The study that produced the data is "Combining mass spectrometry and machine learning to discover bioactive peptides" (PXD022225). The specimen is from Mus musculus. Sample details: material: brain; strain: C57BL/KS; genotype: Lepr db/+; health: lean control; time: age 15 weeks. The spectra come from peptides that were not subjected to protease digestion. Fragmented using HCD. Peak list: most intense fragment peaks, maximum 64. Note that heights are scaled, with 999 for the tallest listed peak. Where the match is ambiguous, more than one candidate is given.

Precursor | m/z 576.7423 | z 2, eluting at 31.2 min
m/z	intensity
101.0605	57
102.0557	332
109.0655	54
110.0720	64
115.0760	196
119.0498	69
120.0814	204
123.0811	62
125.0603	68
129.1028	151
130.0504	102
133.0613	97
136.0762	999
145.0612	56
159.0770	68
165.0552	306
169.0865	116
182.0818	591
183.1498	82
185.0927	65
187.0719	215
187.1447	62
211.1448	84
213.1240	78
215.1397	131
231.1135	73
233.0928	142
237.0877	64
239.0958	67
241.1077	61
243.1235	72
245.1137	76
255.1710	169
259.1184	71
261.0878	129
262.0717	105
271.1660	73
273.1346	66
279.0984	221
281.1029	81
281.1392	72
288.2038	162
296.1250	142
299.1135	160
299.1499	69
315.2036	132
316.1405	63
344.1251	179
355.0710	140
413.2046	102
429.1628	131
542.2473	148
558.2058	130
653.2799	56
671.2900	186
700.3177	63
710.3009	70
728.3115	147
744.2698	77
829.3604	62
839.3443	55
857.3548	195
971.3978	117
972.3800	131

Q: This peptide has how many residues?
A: The peptide is 10 residues long.

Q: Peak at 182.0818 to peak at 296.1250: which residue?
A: gap=114.0432; residue=asparagine (N); residue mass=114.0429

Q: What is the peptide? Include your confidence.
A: LPSDEEGENY
Estimated confidence: 98%

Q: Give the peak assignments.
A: {"y_1 +Y": 182.0818, "y_2 +N": 296.1250, "b_2 +LP": 211.1448, "b_4 +SD": 413.2046, "b_5 +E": 542.2473, "b_6 +E": 671.2900, "b_7 +G": 728.3115, "b_8 +E": 857.3548, "b_9 +N": 971.3978, "y_2-NH3": 279.0984, "b_6-H2O": 653.2799, "b_7-H2O": 710.3009, "b_8-H2O": 839.3443, "a_2": 183.1498, "a_7": 700.3177, "a_8": 829.3604, "internal PSDE": 429.1628, "internal PSDEE": 558.2058, "imm E": 102.0557, "imm Y": 136.0762}

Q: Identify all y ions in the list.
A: y1 and y2.

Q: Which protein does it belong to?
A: Proenkephalin-A (Penk, P22005), residues 242 to 251.

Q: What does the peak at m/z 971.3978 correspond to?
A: m/z: 971.3978 | Ion: b_9 | Description: the first 9 residues (LPSDEEGEN), charge 1+

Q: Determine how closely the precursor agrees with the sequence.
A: Error in ppm: +7.1 (calculated m/z 576.7382).